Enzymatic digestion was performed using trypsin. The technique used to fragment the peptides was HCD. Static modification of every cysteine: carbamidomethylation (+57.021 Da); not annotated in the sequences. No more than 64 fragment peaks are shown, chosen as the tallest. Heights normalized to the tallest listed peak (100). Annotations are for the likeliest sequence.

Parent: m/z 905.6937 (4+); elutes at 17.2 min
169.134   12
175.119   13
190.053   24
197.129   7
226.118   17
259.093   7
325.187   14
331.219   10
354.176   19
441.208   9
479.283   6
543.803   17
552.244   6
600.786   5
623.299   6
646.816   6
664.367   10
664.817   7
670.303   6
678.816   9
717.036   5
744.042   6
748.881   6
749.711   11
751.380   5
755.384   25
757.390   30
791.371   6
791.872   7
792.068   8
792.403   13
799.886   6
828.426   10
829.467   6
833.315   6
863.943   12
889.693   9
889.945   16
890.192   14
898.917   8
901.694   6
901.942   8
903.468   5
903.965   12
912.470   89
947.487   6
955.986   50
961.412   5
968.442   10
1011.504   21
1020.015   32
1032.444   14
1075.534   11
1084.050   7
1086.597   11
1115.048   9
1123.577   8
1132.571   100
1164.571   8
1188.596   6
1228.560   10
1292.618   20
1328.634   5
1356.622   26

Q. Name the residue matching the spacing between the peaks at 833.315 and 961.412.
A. That is a gap of 128.097, so it matches lysine (K) (residue mass 128.095).

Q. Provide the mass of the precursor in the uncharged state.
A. First m/z − 1.00728, then × 4: 3618.746 Da.

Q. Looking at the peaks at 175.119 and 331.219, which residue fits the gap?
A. The step is 156.100; arginine (R) has residue mass 156.101 and matches it.

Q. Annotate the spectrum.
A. y1 175.119, y2 331.219, y7 829.467, y8^2+ 479.283, y9 1086.597, y9^2+ 543.803, y14^2+ 757.390, y16^2+ 828.426, y17^2+ 863.943, y18^2+ 912.470, y19^2+ 955.986, y20^2+ 1020.015, y21^2+ 1084.050, y22^2+ 1132.571, y22^3+ 755.384, b1 190.053, b7 833.315, b8 961.412, b9 1032.444, b11 1228.560, b12 1356.622, b12^2+ 678.816, b14^2+ 791.371, b16^2+ 898.917, y14-NH3^2+ 748.881, y18-H2O^2+ 903.468, y18-NH3^2+ 903.965, y20-NH3^2+ 1011.504, y21-NH3^2+ 1075.534, y22-H2O^2+ 1123.577, b9-CH4SO 968.442, b11-CH4SO 1164.571, b12-CH4SO 1292.618, b12-NH3^2+ 670.303, a12 1328.634, prec-CH4SO^4+ 889.693, internal PV-CO 169.134, internal PV 197.129, internal QP 226.118, internal EE 259.093, internal PVQ 325.187, internal QPQ 354.176, internal PQQS 441.208, b14^2+ M+1 791.872, prec-CH4SO^4+ M+1 889.945, prec-CH4SO^4+ M+2 890.192

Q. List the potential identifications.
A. (ac)-M(ox)EEGGRDKAPVQPQQSPAAAPGGTDEKPSGKERR
Chance of being right: 0.99

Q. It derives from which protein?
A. 26S proteasome non-ATPase regulatory subunit 2 (PSMD2, Q13200), residues 1 to 34.

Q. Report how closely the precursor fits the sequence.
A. The error is +0.3 ppm, given a calculated m/z of 905.6934.

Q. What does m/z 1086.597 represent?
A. The signal at m/z 1086.597 is annotated y9: the last 9 residues (EKPSGKERR), charge 1+.

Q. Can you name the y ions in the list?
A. y1, y2, y7, y8, y9, y14, y16, y17, y18, y19, y20, y21 and y22.